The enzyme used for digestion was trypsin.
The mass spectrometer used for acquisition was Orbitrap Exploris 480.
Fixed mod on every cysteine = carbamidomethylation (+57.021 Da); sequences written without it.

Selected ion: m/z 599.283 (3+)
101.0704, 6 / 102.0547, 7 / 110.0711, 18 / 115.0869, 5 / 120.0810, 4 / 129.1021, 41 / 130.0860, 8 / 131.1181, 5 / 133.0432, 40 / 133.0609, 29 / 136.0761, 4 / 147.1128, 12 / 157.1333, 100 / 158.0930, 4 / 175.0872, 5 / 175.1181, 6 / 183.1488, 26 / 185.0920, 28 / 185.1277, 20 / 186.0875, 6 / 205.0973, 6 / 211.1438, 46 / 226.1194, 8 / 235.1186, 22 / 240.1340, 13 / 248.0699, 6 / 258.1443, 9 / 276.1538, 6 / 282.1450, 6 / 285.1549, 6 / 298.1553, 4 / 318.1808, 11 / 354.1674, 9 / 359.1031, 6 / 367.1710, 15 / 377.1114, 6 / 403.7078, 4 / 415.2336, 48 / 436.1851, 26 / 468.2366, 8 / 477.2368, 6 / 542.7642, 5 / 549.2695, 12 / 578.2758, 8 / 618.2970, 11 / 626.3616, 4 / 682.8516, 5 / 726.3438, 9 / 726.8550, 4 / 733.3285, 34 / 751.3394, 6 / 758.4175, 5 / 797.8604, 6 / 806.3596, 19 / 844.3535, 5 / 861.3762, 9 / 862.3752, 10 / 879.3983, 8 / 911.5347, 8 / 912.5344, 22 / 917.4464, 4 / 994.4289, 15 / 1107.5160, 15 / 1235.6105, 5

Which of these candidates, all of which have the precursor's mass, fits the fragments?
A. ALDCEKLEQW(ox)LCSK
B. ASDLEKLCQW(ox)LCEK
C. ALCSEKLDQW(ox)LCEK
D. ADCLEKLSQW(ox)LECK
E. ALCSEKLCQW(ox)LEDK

ALCSEKLDQW(ox)LCEK, labeled C.

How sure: probable
Explained peaks: 101.0704 (Imm-Q) | 102.0547 (Imm-E) | 129.1021 (y1-H2O) | 130.0860 (y1-NH3) | 133.0432 (Imm-C(cam)) | 147.1128 (y1) | 157.1333 (a2) | 185.1277 (b2) | 248.0699 (internal CS) | 258.1443 (y2-H2O) | 276.1538 (y2) | 359.1031 (internal CSE-H2O) | 367.1710 (y5-H2O 2+) | 377.1114 (internal CSE) | 436.1851 (y3) | 549.2695 (y4) | 618.2970 (y9 2+) | 726.3438 (y11 2+) | 733.3285 (y5-H2O) | 751.3394 (y5) | 806.3596 (y12 2+) | 861.3762 (y6-H2O) | 862.3752 (y6-NH3) | 879.3983 (y6) | 917.4464 (b8) | 994.4289 (y7) | 1107.5160 (y8) | 1235.6105 (y9)